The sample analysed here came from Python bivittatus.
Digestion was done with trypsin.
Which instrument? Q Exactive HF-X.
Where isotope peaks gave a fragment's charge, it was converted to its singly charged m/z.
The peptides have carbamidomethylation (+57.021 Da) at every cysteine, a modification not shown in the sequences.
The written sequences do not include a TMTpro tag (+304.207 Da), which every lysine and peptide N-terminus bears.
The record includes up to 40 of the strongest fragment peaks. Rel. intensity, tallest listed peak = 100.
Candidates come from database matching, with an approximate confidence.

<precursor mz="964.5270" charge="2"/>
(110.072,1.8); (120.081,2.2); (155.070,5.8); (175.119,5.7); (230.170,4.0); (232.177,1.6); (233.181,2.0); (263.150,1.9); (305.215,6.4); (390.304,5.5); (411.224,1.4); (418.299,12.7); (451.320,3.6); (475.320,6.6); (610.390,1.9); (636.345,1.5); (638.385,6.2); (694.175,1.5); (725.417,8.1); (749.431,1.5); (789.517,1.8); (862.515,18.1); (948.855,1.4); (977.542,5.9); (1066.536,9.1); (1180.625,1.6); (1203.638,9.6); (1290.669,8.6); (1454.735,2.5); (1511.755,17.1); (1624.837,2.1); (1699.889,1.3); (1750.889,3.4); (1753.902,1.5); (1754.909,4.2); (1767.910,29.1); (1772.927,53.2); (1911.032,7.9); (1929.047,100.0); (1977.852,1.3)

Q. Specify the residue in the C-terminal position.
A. R = arginine.

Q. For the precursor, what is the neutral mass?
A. That works out to 1927.039 Da: (m/z − 1.00728) × 2.

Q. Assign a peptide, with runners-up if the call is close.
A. LGYSPEDIISNIFR
Certainty: 99%
Lower-ranked matches: -

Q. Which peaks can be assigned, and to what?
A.
| m/z | ion |
|---|---|
| 175.119 | y1 |
| 636.345 | y5 |
| 749.431 | y6 |
| 862.515 | y7 |
| 977.542 | y8 |
| 1203.638 | y10 |
| 1290.669 | y11 |
| 418.299 | b1 |
| 475.320 | b2 |
| 638.385 | b3 |
| 725.417 | b4 |
| 1066.536 | b7 |
| 390.304 | a1 |
| 610.390 | a3 |
| 120.081 | imm. F |
| 305.215 | whole tag |

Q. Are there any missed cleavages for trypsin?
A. Zero.

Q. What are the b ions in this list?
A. b1, b2, b3, b4 and b7.

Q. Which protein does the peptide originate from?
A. Replication factor C subunit 2 (RFC2, A0A9F2NP84), residues 289 to 302.

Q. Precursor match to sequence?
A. theoretical_mz=964.5261; error=+1.0 ppm.